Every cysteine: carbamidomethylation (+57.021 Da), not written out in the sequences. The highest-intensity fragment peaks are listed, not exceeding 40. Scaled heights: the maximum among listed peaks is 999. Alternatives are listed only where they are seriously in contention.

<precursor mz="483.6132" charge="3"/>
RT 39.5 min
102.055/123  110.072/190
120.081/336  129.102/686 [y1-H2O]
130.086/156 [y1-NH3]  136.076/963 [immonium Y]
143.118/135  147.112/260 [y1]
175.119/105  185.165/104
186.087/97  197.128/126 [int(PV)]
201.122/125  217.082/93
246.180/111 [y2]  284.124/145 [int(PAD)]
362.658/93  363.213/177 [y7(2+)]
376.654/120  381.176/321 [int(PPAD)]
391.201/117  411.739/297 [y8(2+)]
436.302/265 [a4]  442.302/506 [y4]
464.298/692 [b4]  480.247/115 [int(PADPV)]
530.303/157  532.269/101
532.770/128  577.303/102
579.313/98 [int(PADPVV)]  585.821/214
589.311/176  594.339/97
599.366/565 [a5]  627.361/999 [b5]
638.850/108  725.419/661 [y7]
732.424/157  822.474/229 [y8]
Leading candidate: RPPLYPPADPVVK [very strong]
Modifications: none
Molecular formula: C69H109N17O17
Calculated mass: 1447.8187 Da
Mass error: -0.7 ppm
Explained intensity: 72%
Backbone bonds with an ion: 6 of 12
Source protein: Obscurin (Obscn, A2AAJ9)
Protein positions: 508-520
Residues whose order the peaks leave open: R1-L4, P7-D9, P10-V11

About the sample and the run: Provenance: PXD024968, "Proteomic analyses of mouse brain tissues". Sample origin: Mus musculus. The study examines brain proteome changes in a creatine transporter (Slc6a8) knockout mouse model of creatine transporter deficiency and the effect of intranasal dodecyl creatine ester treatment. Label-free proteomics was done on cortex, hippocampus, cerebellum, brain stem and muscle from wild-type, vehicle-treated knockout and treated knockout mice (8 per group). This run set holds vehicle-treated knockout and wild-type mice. Digest: trypsin. Fragmentation: HCD; instrument: Q Exactive HF.